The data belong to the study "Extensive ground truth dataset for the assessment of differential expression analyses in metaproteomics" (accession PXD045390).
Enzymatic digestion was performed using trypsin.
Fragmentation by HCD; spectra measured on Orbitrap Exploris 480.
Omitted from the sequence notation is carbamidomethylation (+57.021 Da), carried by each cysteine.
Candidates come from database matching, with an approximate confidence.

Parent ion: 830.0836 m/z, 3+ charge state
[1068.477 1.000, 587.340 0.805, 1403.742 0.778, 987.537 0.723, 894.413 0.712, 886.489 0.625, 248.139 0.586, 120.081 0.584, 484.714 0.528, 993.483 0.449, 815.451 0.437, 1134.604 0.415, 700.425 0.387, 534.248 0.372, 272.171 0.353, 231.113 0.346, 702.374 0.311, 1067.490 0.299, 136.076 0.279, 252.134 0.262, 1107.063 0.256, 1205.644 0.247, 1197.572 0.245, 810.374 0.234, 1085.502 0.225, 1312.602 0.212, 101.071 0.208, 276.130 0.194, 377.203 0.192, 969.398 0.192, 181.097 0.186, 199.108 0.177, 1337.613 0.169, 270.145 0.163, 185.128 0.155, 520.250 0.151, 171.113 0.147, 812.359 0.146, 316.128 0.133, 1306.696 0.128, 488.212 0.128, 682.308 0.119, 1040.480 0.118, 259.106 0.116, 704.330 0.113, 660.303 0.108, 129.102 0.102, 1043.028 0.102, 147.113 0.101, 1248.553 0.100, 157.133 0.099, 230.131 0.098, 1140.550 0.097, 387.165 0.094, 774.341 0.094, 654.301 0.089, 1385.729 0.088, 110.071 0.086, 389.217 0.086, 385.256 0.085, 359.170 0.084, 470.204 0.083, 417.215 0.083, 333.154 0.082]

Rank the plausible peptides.
1. QFGATATDHGVPTAFTADLPLTEK (prob. 99%)

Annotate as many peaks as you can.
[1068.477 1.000 b11-NH3, 587.340 0.805 y5, 1403.742 0.778 y13, 987.537 0.723 y9, 894.413 0.712 unassigned, 886.489 0.625 y8, 248.139 0.586 a2, 120.081 0.584 imm. F, 484.714 0.528 b10-H2O++, 993.483 0.449 unassigned, 815.451 0.437 y7, 1134.604 0.415 y10, 700.425 0.387 y6, 534.248 0.372 b11-H2O++, 272.171 0.353 unassigned, 231.113 0.346 unassigned, 702.374 0.311 y13++, 1067.490 0.299 b11-H2O, 136.076 0.279 unassigned, 252.134 0.262 int(PTA-H2O), 1107.063 0.256 unassigned, 1205.644 0.247 y11, 1197.572 0.245 unassigned, 810.374 0.234 unassigned, 1085.502 0.225 b11, 1312.602 0.212 unassigned, 101.071 0.208 a1, 276.130 0.194 unassigned, 377.203 0.192 y3, 969.398 0.192 b10-NH3, 181.097 0.186 int(PT-H2O), 199.108 0.177 int(PT), 1337.613 0.169 b14-NH3, 270.145 0.163 int(PTA), 185.128 0.155 unassigned, 520.250 0.151 unassigned, 171.113 0.147 int(PT-CO), 812.359 0.146 unassigned, 316.128 0.133 b3-NH3, 1306.696 0.128 y12, 488.212 0.128 b5-NH3, 682.308 0.119 unassigned, 1040.480 0.118 unassigned, 259.106 0.116 b2-NH3, 704.330 0.113 unassigned, 660.303 0.108 b7-NH3, 129.102 0.102 y1-H2O, 1043.028 0.102 y20++, 147.113 0.101 y1, 1248.553 0.100 unassigned, 157.133 0.099 unassigned, 230.131 0.098 unassigned, 1140.550 0.097 unassigned, 387.165 0.094 b4-NH3, 774.341 0.094 b8-H2O, 654.301 0.089 unassigned, 1385.729 0.088 y13-H2O, 110.071 0.086 imm. H, 389.217 0.086 unassigned, 385.256 0.085 unassigned, 359.170 0.084 unassigned, 470.204 0.083 unassigned, 417.215 0.083 int(PTAF), 333.154 0.082 b3]